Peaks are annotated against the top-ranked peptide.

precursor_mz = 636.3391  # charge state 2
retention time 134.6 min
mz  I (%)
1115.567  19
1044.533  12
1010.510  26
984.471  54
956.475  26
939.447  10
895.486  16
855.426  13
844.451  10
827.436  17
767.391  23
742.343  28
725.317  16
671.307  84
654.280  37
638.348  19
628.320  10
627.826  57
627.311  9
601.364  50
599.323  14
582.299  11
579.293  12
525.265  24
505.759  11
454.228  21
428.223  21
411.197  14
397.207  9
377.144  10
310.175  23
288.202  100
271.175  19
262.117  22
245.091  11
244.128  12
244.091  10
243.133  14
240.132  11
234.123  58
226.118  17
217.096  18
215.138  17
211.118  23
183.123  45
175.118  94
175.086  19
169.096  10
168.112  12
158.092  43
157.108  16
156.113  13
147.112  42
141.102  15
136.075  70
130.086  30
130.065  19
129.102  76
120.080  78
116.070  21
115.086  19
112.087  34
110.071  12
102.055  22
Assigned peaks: y1 +R = 175.118, y2 +L = 288.202, y5 +AIE = 601.364, y7 +QD = 844.451, y9 +AE = 1044.533, y10 +A = 1115.567, b4 = 428.223, b6 +QD = 671.307, b7 +A = 742.343, b8 +I = 855.426, b9 +E = 984.471, y1-H2O = 157.108, y1-NH3 = 158.092, y2-NH3 = 271.175, b2-NH3 = 211.118, b4-NH3 = 411.197, b6-NH3 = 654.280, b7-NH3 = 725.317, a8 = 827.436, a9 = 956.475, prec-NH3^2 = 627.826, internal IE-CO = 215.138, internal IE = 243.133, internal QD = 244.091, imm. E = 102.055, imm. R-NH3 = 112.087
Rank 1: RAAEQDAIELR [0.99]
Mods: none | Theoretical neutral mass: 1270.6630 Da | Backbone bonds with an ion: 8 of 10 | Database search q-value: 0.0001 | From protein: BMA-MYO-3 (Bma-myo-3, A0A1P6BIP7) | Protein positions: 1714-1724 | Order not fixed by the main ion series: A3-E4, Q5-D6
Likely co-fragmented peptide: NFDKELAGSYK, charge 2, m/z 636.32; its peaks: y1 = 147.112, b2 = 262.117, y2 = 310.175, b3 = 377.144, y3 = 397.207, y4 = 454.228, y5 = 525.265, y6 = 638.348, y7 = 767.391, y8 = 895.486, y9 = 1010.510

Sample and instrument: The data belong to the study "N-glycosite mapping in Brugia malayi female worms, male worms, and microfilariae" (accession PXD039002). Taxonomy: Brugia malayi. Protein cleavage by trypsin. Mass spectrometer used: Q Exactive.